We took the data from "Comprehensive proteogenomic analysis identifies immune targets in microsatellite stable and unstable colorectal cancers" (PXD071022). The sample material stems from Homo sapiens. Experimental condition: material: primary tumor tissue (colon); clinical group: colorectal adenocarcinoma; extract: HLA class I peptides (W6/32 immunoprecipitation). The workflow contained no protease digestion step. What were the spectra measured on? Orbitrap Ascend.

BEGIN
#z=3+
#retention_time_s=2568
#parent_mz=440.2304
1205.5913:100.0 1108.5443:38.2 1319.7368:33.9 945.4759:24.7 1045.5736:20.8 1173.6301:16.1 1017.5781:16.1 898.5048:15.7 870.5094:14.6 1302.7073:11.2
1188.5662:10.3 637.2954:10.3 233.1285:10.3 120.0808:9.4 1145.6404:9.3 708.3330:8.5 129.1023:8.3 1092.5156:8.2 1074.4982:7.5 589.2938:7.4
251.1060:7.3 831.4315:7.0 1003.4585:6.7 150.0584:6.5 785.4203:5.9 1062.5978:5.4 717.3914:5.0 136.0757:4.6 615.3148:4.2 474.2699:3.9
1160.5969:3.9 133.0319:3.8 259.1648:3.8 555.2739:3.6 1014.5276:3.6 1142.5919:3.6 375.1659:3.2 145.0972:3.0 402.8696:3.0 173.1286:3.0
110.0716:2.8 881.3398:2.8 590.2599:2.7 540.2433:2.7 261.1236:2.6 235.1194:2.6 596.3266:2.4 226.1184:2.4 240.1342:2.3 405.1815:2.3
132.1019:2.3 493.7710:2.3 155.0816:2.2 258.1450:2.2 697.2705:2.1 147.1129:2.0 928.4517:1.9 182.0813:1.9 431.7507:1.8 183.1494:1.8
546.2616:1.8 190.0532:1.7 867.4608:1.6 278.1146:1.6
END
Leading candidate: LPYNNKDRDAL [99%]
Modified residues: none | Elemental formula: C57H91N17O19 | Precursor error: +1.3 ppm | Matched intensity: 40% | Organism: Homo sapiens | Precursor neutral mass: 1317.669 Da
Labelled peaks:
1205.5913  y10
1108.5443  y9
945.4759  y8
1188.5662  y10-NH3
589.2938  y5
831.4315  y7
717.3914  y6
136.0757  imm Y
474.2699  y4
375.1659  int PYN
132.1019  y1
928.4517  y8-NH3
183.1494  a2
546.2616  y9-NH3^2